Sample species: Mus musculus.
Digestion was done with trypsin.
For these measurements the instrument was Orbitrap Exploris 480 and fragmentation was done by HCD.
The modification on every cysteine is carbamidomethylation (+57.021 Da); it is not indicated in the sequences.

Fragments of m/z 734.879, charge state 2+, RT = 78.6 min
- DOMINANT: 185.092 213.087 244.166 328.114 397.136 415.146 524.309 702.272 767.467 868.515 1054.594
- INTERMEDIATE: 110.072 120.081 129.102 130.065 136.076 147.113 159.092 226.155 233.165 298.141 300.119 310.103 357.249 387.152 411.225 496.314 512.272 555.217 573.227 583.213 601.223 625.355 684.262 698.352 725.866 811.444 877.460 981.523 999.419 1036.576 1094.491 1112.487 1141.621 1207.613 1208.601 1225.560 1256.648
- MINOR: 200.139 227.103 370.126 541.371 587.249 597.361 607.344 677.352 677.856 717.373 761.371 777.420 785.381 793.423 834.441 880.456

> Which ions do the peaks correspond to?
y_1 +K (147.113); y_2 +P (244.166); y_3 +I (357.249); y_5 +AL (541.371); y_7 +PE (767.467); y_8 +T (868.515); y_9 +W (1054.594); y_10 +S (1141.621); y_11 +D (1256.648); y_12^2+ +P (677.352); b_2 +DP (213.087); b_3 +D (328.114); b_4 +S (415.146); b_5 +W (601.223); b_6 +T (702.272); b_10 (1112.487); y_1-18 (129.102); y_2-18 (226.155); y_9-18 (1036.576); b_3-18 (310.103); b_4-18 (397.136); b_5-18 (583.213); b_6-18 (684.262); b_10-18 (1094.491); a_2 (185.092); a_3 (300.119); a_4 (387.152); a_5 (573.227); precursor-18^2+ (725.866); int(PE) (227.103); int(PEA) (298.141); int(PEAL) (411.225); int(PEALI) (524.309); int(PDSWT) (587.249); immonium W (159.092); y_12^2+ M+1 (677.856)

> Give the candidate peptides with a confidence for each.
DPDSWTPEALIPK, 0.90

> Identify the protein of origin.
Prolyl 3-hydroxylase 3 (P3h3, Q8CG70), residues 399 to 411.

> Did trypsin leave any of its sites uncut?
No, none.